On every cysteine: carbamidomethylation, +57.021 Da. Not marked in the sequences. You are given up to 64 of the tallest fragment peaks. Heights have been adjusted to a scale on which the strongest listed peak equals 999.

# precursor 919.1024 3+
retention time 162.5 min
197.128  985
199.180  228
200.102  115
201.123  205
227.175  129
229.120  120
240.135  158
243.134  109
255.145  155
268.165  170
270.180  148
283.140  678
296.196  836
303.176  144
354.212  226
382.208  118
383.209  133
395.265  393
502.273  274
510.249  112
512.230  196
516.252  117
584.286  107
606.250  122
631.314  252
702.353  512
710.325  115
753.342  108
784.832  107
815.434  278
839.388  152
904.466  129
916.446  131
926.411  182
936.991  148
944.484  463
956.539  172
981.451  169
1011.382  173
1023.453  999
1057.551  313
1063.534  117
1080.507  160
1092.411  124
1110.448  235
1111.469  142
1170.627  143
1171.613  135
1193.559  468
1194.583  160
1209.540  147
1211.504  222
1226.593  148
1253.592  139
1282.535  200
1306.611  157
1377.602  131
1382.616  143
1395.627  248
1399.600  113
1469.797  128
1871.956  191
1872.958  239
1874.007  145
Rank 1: DPPFDM[Oxidation]EYVTSTWLLELAEAQGAR (99%)
Modifications: oxidation on M6
Monoisotopic mass: 2754.2847 Da
Precursor mass error: +0.2 ppm
Intensity explained: 22%
Backbone bonds with an ion: 12 of 23
Species: Cupriavidus metallidurans
Assigned peaks: 303.176 is y3, 502.273 is y5, 631.314 is y6, 702.353 is y7, 815.434 is y8, 944.484 is y9, 1011.382 is b8, 1057.551 is y10, 1110.448 is b9, 1170.627 is y11, 1211.504 is b10, 1399.600 is b12
Probably co-isolated: LIGDSGEYTCDALIIATGASAQYLGLPSEEAFMGR, charge 4, m/z 919.94; its peaks: 227.175 is b2, 510.249 is y4, 710.325 is y6, 1023.453 is y9, 1193.559 is y11

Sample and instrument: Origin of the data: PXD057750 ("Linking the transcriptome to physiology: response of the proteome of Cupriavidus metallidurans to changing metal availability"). The analysed material came from Cupriavidus metallidurans CH34. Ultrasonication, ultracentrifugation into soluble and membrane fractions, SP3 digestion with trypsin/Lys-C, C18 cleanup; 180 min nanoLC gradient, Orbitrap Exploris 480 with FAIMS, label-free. Sample conditions: medium: Tris-buffered mineral salt medium with sodium gluconate. Enzyme: trypsin. Spectra were acquired by HCD fragmentation; the instrument was Orbitrap Exploris 480.